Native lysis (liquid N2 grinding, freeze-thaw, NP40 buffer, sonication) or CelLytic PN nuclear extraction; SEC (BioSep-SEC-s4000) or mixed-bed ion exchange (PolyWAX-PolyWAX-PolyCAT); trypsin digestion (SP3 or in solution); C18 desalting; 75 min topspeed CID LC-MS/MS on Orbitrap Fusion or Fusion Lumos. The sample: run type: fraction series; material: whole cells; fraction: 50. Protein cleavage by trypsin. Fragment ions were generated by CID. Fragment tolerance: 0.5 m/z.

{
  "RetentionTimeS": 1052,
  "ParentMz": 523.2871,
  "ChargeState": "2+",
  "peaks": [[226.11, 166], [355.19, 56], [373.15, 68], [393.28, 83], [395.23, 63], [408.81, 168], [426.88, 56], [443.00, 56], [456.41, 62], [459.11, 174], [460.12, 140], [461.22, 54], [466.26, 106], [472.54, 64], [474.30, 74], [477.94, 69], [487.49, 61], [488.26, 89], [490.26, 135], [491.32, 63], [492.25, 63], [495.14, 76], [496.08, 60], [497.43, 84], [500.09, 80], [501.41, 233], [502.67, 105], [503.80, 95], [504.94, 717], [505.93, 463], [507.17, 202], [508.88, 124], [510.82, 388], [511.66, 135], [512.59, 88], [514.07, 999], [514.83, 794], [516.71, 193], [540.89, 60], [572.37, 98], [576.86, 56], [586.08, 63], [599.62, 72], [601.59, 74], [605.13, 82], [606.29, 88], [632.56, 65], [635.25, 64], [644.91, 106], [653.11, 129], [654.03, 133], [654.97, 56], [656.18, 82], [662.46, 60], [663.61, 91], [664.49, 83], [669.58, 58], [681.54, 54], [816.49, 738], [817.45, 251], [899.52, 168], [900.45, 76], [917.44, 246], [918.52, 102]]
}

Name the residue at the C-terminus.
Lysine, K.

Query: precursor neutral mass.
Taking the proton mass 1.00728 off the m/z and then multiplying by 2 gives 1044.560 Da.

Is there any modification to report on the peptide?
The answer is no.

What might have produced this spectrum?
  KTPNPDFVK [0.95]

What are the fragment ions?
precursor-H2O^2 514.07, y(7) 816.49, y(7) isotope 817.45, y(8) 917.44, b(8) 899.52, y(7)^2 408.81, y(4)-H2O 490.26, y(8) isotope 918.52, y(3) 393.28, y(5) 605.13, b(6)-H2O 635.25